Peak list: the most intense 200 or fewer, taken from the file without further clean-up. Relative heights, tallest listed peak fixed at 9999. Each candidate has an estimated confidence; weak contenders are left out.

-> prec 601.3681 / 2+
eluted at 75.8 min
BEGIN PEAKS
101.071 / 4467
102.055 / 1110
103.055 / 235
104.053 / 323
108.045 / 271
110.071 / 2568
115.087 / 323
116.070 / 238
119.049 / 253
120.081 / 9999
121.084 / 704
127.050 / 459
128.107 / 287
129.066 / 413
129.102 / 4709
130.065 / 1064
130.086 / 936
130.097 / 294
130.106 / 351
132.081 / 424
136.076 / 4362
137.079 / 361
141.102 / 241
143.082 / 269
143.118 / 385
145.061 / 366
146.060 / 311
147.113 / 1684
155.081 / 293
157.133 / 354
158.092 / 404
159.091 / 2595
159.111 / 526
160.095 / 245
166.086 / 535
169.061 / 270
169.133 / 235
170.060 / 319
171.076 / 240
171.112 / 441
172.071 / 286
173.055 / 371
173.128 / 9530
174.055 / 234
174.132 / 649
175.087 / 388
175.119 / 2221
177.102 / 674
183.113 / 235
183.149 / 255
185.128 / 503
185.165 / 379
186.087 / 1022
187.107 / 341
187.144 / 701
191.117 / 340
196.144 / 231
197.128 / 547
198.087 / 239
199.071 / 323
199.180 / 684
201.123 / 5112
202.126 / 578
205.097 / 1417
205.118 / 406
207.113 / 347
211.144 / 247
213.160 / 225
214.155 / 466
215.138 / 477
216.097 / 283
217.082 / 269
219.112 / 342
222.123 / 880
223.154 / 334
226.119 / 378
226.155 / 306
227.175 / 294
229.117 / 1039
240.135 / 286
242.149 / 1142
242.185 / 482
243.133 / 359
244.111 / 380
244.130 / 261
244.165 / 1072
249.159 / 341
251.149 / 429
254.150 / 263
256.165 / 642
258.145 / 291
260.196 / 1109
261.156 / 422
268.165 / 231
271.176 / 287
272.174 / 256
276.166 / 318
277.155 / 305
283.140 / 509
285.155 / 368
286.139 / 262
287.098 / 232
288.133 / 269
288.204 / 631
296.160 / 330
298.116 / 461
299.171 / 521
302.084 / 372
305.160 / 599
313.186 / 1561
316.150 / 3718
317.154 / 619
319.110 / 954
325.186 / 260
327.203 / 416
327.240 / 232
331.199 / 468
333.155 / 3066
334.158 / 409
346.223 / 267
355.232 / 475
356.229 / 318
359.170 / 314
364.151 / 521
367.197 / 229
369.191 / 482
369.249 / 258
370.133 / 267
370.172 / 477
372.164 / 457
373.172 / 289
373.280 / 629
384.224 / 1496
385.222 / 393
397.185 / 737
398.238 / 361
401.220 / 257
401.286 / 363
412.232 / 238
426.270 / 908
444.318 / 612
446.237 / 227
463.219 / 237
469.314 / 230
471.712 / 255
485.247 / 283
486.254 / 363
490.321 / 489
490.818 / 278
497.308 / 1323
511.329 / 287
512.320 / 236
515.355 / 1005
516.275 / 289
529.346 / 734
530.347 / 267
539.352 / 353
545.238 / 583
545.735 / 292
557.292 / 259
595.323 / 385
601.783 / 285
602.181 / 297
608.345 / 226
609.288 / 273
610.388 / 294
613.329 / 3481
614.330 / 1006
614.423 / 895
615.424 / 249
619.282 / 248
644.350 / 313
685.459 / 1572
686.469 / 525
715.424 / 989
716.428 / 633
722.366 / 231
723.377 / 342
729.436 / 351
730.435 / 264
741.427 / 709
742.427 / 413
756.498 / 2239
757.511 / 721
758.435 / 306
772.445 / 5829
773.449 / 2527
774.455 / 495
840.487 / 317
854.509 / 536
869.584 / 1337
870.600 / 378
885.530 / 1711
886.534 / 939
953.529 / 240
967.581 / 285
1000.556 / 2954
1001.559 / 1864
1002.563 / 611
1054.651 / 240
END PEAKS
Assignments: {"101.071": "immonium Q", "120.081": "immonium F", "121.084": "immonium F isotope", "129.102": "y1-H2O", "130.086": "y1-NH3", "147.113": "y1", "177.102": "a2", "205.097": "b2", "242.149": "int AAV", "242.185": "y2-H2O", "256.165": "int LAA", "260.196": "y2", "299.171": "int GQL", "305.160": "a3", "313.186": "int QLA", "333.155": "b3", "334.158": "b3 isotope", "355.232": "int LAAV", "369.249": "int AAIL", "373.280": "y3", "384.224": "int QLAA", "444.318": "y4", "446.237": "b4", "515.355": "y5", "614.423": "y6", "615.424": "y6 isotope", "685.459": "y7", "686.469": "y7 isotope", "756.498": "y8", "869.584": "y9", "1054.651": "y11"}
Likeliest peptide: FGQLAAVAAILK
P(correct): 99%
Modified residues: none | Elemental formula: C57H96N14O14 | Error: -1.2 ppm | Intensity explained: 29% | Backbone bonds with an ion: 11 of 11 | Order taken from the database: none

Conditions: The analysed material came from Drosophila melanogaster. Digest: trypsin. Instrument used: Q Exactive. Fragmentation used: HCD.